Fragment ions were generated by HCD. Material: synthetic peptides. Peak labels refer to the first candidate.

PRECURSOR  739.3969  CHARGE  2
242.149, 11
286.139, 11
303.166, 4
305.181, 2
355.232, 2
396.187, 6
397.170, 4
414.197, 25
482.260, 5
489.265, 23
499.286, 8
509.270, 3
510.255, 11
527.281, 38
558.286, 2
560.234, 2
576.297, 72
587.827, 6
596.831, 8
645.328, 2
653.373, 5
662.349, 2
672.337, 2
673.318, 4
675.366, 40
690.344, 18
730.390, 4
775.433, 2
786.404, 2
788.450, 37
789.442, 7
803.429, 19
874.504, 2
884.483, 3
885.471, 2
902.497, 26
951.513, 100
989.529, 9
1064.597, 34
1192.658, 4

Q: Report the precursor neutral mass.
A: 1476.779 Da, found by subtracting 1.00728 from the m/z and multiplying the difference by 2.

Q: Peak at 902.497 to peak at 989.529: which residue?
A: Observed difference: 87.032. Matching residue: serine (S). Residue mass: 87.032.

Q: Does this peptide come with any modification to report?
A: Negative.

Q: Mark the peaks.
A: 305.181 y3 +GTK; 489.265 y5 +PS; 576.297 y6 +S; 675.366 y7 +V; 788.450 y8 +L; 951.513 y9 +Y; 1064.597 y10 +I; 1192.658 y11 +Q; 596.831 y11++; 653.373 y12++ +L; 286.139 b3 +GDL; 414.197 b4 +Q; 527.281 b5 +I; 690.344 b6 +Y; 803.429 b7 +L; 902.497 b8 +V; 989.529 b9 +S; 558.286 y6-H2O; 587.827 y11-H2O++; 396.187 b4-H2O; 397.170 b4-NH3; 509.270 b5-H2O; 510.255 b5-NH3; 672.337 b6-H2O; 673.318 b6-NH3; 786.404 b7-NH3; 884.483 b8-H2O; 885.471 b8-NH3; 499.286 a5; 662.349 a6; 775.433 a7; 874.504 a8; 730.390 p-H2O++; 242.149 LQ internal; 355.232 LQI internal

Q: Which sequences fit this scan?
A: GDLQIYLVSPSGTK [secure]

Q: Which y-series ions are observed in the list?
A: y3, y5, y6, y7, y8, y9, y10, y11 and y12.

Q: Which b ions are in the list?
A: b3, b4, b5, b6, b7, b8 and b9.

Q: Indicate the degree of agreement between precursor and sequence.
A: By calculation the m/z is 739.3985, which means an error of -2.1 ppm.

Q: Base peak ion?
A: At m/z 951.513: y9, corresponding to the last 9 residues (YLVSPSGTK), charge 1+.